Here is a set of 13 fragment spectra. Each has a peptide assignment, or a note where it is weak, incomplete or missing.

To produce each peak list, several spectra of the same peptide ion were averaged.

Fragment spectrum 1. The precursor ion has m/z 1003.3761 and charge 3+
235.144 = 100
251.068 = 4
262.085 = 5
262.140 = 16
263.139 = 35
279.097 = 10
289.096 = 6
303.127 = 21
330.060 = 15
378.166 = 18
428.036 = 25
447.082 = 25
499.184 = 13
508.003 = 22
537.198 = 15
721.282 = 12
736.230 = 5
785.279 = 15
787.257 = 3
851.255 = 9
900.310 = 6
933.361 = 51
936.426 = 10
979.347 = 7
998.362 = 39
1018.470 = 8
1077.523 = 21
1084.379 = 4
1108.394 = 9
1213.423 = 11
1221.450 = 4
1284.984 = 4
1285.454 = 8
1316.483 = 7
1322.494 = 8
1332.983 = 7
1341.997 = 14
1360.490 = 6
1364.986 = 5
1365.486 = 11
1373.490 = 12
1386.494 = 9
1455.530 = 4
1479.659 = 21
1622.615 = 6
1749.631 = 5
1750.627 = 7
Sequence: VYDTDDEENHQEFTC[+57.0215]QPDM[+15.9949]TC[+57.0215]DDK, high, 90%
Ions assigned:
ion	m/z
a2	235.144
b15-H2O^2+	933.361
b2	263.139
b3	378.166
y2	262.140
y6	785.279
y4	537.198
y8^2+	499.184
y6-CH4SO	721.282
y22^2+	1373.490
b22-NH3^2+	1365.486
internal YD	279.097
y9-NH3	1108.394
y11	1386.494
y11-CH4SO	1322.494
y10	1285.454
b21^2+	1316.483
y8-H2O	979.347
b13	1622.615
internal C[+57.0215]Q	289.096
y7	900.310
internal PDM[+15.9949]TC[+57.0215]D	736.230
internal TC[+57.0215]	262.085
b22-H2O^2+	1364.986
y10-CH4SO	1221.450

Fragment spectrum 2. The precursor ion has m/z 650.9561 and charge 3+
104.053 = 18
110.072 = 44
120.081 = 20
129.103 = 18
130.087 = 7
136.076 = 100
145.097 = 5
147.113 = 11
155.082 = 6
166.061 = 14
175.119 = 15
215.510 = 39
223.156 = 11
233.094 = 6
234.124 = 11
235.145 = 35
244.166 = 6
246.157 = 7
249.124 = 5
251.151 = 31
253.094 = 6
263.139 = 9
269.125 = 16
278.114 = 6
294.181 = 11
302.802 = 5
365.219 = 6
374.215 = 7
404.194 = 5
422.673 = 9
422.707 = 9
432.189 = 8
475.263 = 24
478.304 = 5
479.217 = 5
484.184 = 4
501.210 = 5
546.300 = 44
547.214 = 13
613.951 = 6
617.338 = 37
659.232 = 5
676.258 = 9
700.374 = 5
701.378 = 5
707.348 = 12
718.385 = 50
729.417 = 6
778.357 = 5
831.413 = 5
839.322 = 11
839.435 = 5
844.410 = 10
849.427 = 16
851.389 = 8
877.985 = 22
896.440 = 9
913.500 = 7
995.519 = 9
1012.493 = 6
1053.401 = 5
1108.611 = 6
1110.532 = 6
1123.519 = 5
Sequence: VYPGN[+0.9840]YDEYMTAATQAR, very high, 99%
Ions assigned:
ion	m/z
immonium Y	136.076
y7	718.385
y5	546.300
y6	617.338
a2	235.145
y4	475.263
immonium M	104.053
y8	849.427
y1	175.119
b2	263.139
y2	246.157
y3	374.215
y9	1012.493
internal PG	155.082
internal MT	233.094
y8-H2O	831.413
y7-H2O	700.374
y10-H2O	1123.519

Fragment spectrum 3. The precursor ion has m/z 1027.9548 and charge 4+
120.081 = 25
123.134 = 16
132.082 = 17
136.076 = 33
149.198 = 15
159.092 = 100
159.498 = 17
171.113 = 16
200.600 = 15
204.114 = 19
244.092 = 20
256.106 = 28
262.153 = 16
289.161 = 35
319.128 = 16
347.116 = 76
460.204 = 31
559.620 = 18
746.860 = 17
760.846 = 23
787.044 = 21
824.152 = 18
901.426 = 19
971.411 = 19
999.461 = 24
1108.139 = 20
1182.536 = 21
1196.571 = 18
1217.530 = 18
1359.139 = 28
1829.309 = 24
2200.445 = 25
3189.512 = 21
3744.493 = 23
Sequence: WC[+57.0215]IYPM[+15.9949]YDFTHC[+57.0215]ISDALEGITHSLC[+57.0215]TLEFQDNR, low, 60%
Ions assigned:
ion	m/z
immonium W	159.092
b2	347.116
y2	289.161
immonium Y	136.076
b3	460.204
immonium F	120.081
y9	1182.536
a2	319.128

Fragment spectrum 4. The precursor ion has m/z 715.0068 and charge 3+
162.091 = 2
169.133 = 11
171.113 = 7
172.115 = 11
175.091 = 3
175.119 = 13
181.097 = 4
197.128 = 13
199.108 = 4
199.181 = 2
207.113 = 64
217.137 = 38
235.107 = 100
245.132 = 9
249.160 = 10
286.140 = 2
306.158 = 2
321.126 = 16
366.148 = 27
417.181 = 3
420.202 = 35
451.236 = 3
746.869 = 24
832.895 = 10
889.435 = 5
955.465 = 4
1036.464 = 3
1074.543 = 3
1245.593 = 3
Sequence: YAMIGDPTGALTRNFDNMR, high, 90%
Ions assigned:
ion	m/z
b2	235.107
a2	207.113
internal MI-CO	217.137
y3	420.202
b3	366.148
y13^2+	746.869
y1	175.119
y15^2+	832.895
internal MI	245.132
internal IG	171.113
y16^2+	889.435
internal PT	199.108
internal PT-H2O	181.097
internal MIGD	417.181
y8-NH3	1036.464
internal IGD	286.140
y2	306.158

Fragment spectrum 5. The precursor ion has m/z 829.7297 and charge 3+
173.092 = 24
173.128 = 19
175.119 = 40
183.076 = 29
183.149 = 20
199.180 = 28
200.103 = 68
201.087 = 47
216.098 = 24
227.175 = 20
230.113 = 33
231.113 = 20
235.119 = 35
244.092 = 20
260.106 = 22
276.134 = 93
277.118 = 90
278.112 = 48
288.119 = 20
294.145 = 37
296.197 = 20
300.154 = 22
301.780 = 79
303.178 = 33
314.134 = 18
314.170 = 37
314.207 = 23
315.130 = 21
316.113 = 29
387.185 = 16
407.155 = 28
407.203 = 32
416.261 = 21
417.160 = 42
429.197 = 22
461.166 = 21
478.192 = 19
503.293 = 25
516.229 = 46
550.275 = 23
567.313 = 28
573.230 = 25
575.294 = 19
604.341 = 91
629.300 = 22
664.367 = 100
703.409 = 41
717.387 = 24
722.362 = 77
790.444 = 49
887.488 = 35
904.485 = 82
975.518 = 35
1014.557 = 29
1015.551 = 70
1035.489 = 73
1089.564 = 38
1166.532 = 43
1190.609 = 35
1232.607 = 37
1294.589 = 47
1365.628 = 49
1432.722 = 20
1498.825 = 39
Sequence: YNEALNDLNSYTNANSVTSLGAR, very high, 99%
Ions assigned:
ion	m/z
y6	604.341
y9	904.485
y8	790.444
b2	278.112
y7	703.409
y1	175.119
y11	1089.564
internal EAL	314.170
y12	1190.609
y10	975.518
y3	303.178
b3	407.155
y5	503.293
b2-H2O	260.106
internal NEA	315.130
y4	416.261
b4-NH3	461.166
b4	478.192

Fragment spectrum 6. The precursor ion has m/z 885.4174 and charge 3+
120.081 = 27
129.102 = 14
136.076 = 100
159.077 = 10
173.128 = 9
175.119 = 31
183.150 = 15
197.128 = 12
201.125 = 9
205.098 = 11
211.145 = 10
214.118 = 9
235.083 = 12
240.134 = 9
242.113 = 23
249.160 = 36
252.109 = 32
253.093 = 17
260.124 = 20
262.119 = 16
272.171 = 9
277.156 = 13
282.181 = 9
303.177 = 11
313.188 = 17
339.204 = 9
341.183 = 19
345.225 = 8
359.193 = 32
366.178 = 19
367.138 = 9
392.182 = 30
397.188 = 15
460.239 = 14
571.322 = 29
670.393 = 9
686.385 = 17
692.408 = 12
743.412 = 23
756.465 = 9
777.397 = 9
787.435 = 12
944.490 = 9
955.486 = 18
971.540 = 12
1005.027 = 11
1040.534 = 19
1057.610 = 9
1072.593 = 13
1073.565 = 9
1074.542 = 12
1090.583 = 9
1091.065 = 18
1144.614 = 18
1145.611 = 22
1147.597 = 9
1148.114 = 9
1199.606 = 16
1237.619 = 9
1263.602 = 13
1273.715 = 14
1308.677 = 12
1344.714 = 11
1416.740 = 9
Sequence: YLDMAQQYQHLGPM[+15.9949]YEVPEGLR, high, 90%
Ions assigned:
ion	m/z
immonium Y	136.076
a2	249.160
y1	175.119
b3	392.182
y5	571.322
y11-CH4SO	1199.606
b2	277.156
y11	1263.602
y6	670.393
y8-H2O	944.490
y3	345.225

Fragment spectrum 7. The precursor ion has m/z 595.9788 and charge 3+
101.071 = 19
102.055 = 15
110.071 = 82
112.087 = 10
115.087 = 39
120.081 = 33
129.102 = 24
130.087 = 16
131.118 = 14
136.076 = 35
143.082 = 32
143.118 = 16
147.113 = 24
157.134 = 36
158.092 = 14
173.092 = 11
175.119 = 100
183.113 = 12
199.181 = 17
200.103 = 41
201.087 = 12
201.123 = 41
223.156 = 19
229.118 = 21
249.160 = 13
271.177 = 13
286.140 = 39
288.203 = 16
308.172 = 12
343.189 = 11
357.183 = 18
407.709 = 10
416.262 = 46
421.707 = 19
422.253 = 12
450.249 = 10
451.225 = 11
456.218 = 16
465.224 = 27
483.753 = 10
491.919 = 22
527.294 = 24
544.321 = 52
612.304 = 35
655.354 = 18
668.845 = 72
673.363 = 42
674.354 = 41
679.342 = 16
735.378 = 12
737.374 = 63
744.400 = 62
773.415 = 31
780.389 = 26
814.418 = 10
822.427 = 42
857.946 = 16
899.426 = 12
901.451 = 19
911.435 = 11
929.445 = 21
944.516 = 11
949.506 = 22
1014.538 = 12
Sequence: AAGLHLQESIAEQGALR with a sodium ion in place of a proton (+21.982 Da) (unlocalised), very high, 99%
Ions assigned:
ion	m/z
y1	175.119
immonium H	110.071
y12^2+	668.845
y13^2+	737.374
y7	744.400
y5	544.321
y4	416.262
y6	673.363
y15^2+	822.427
internal SI	201.123
b3	200.103
a2	115.087
y11^2+	612.304
b2	143.082
b9^2+	465.224
y5-NH3	527.294
b9	929.445
immonium Q	101.071
b8^2+	421.707
a9	901.451
y6-H2O	655.354
y16^2+	857.946
y2	288.203
b9-H2O^2+	456.218
immonium E	102.055
y1-NH3	158.092
y2-NH3	271.177
internal GLH	308.172
a5	422.253
internal AE	201.087
internal SI-H2O	183.113
internal AE-CO	173.092
b9-H2O	911.435
y9	944.516
immonium R-NH3	112.087
b5	450.249

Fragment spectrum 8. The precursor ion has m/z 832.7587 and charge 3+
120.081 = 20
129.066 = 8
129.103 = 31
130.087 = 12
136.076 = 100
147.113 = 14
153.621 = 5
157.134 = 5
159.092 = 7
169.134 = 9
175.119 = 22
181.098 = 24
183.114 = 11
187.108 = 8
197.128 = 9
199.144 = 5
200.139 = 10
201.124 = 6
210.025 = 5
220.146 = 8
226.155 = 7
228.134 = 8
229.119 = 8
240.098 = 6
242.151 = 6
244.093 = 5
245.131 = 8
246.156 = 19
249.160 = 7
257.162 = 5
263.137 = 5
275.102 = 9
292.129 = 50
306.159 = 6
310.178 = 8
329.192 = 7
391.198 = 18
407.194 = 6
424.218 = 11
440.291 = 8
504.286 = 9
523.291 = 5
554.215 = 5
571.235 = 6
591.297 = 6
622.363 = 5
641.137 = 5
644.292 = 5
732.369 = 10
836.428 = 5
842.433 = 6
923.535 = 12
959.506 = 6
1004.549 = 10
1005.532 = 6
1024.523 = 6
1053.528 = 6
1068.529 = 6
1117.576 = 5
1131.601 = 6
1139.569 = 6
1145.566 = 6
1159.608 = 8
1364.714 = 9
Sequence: YQVVEAGKGEAPKDSDTVVVNYK, high, 90%
Ions assigned:
ion	m/z
immonium Y	136.076
b2	292.129
y1-H2O	129.103
b3	391.198
y1	147.113
y1-NH3	130.087
y3	424.218
b2-NH3	275.102
y12	1364.714
y2	310.178
y3-NH3	407.194
y10	1139.569
y9	1024.523
y20^2+	1053.528
y5	622.363
y4	523.291
internal PKDSDT	644.292
internal AGK	257.162

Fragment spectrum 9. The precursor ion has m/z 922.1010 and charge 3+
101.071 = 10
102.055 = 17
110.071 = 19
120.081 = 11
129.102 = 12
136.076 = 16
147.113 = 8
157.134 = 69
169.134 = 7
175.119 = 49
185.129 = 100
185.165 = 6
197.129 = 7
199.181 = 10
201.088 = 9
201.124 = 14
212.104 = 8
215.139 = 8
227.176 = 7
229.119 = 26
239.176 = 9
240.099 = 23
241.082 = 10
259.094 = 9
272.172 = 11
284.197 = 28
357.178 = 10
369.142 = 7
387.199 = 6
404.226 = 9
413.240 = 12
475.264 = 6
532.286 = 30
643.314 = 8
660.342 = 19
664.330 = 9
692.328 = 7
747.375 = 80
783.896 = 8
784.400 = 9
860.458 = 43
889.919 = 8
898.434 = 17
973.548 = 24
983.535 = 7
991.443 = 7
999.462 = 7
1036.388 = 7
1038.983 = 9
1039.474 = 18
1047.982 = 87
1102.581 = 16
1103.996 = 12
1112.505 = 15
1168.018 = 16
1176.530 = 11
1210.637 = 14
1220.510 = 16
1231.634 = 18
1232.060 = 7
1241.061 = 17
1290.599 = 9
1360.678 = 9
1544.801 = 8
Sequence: ALVEQEPSDNDLAEEELLSQGATQR plus a sodium ion in place of a proton (+21.982 Da), site not determined, very high, 99%
Ions assigned:
ion	m/z
b2	185.129
y19^2+	1047.982
y7	747.375
a2	157.134
y1	175.119
y8	860.458
y5	532.286
b3	284.197
internal VE	229.119
y9	973.548
y6	660.342
y11	1231.634
y19-NH3^2+	1039.474
y16^2+	898.434
immonium E	102.055
y22^2+	1241.061
y10	1102.581
y21-NH3^2+	1168.018
b11	1220.510
y20^2+	1112.505
internal LS	201.124
b4	413.240
y20-NH3^2+	1103.996
y21^2+	1176.530
internal EE-H2O	241.082
immonium Q	101.071
internal VEQ	357.178
internal LL-CO	199.181
internal AE	201.088
internal EE	259.094
y3	404.226
y23^2+	1290.599
y12	1360.678
y19-H2O^2+	1038.983
y6-NH3	643.314
y14	1544.801
y16-NH3^2+	889.919
y22-H2O^2+	1232.060
internal LL	227.176
y18^2+	999.462
y3-NH3	387.199
y4	475.264

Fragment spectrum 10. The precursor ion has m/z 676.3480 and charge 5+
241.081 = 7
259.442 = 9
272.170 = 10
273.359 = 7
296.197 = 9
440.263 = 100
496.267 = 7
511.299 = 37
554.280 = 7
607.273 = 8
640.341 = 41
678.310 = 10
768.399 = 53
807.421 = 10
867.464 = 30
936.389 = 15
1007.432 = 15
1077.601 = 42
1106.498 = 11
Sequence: YEQSVAEEAVVAPVVEETVAAEPIVQEAPAPR, high, 90%
Ions assigned:
ion	m/z
y4	440.263
y7	768.399
y10	1077.601
y6	640.341
y5	511.299
y8	867.464
b9	1007.432
b8	936.389
b10	1106.498
y2	272.170
b6	678.310
internal PVV	296.197
b5	607.273
internal PVVEE	554.280

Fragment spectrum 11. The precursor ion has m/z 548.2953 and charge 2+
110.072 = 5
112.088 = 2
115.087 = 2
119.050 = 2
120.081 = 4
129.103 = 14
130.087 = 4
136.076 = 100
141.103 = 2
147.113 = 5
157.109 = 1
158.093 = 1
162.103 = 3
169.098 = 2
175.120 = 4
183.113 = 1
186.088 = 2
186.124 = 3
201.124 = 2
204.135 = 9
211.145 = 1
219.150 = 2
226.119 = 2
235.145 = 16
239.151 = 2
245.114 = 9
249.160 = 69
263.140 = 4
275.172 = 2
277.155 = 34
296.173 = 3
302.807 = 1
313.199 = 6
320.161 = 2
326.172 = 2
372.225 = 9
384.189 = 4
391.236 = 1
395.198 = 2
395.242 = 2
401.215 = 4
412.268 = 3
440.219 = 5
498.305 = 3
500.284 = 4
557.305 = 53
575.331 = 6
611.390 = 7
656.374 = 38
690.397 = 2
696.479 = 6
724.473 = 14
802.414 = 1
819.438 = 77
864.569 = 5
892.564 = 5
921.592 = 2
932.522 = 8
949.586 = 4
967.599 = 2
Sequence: YLYVGVRPE, very high, 99%
Ions assigned:
ion	m/z
immonium Y	136.076
y7	819.438
a2	249.160
y5	557.305
y6	656.374
b2	277.155
internal YV-CO	235.145
y2	245.114
y8	932.522
internal GVR	313.199
b3	440.219
internal YV	263.140
y4	500.284
y3-NH3	384.189
y3	401.215
internal VGVR	412.268
internal YVG	320.161
immonium R-NH3	112.088
y7-NH3	802.414

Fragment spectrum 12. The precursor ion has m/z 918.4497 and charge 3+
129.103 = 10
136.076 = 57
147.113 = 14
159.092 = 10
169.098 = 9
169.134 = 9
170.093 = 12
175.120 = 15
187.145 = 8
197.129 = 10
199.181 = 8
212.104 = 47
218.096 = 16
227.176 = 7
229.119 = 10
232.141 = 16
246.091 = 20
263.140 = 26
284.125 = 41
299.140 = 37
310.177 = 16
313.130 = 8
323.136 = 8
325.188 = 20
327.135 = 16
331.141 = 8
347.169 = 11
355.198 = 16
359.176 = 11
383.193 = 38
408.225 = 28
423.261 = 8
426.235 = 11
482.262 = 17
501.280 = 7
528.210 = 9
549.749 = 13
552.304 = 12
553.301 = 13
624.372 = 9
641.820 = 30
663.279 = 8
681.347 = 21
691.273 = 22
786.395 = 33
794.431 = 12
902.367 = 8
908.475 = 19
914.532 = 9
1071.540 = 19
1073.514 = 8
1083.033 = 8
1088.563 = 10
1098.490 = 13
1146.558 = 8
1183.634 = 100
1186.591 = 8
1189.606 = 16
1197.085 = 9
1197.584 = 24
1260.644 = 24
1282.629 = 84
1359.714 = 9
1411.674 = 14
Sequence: YYSNYPNITLLEPNYNIEELYK, very high, 99%
Ions assigned:
ion	m/z
y10	1282.629
immonium Y	136.076
a2	299.140
y10^2+	641.820
b5	691.273
y5	681.347
internal PNI	325.188
y7	908.475
y8	1071.540
b2	327.135
y2	310.177
y11	1411.674
y1	147.113
b9-H2O	1098.490
y6	794.431
y4	552.304
internal PNIT	426.235
y1-H2O	129.103
b4	528.210
b7	902.367
a5	663.279
y3	423.261

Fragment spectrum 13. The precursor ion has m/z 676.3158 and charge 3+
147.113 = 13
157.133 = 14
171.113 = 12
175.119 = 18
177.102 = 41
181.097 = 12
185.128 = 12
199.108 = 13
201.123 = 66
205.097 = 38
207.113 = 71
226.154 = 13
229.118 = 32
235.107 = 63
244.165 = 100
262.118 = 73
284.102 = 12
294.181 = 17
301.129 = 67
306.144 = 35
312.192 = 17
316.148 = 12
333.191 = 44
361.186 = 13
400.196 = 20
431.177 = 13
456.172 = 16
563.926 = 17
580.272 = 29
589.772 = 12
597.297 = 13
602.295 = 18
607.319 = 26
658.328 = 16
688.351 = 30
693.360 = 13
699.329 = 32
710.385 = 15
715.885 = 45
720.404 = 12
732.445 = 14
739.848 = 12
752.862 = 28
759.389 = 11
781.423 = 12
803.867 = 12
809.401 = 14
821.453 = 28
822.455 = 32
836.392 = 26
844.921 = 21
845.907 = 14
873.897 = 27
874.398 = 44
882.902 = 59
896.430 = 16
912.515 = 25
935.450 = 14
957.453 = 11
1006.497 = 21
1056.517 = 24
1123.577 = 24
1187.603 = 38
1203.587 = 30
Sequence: YHVDFEHLHIGEETGMI, high, 90%
Ions assigned:
ion	m/z
b2	301.129
b15^2+	882.902
b15-H2O^2+ isotope	874.398
b15-H2O^2+	873.897
b3	400.196
b9^2+	589.772
b13^2+	803.867

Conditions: Organism of origin: Escherichia coli. Precursor fragmentation: HCD.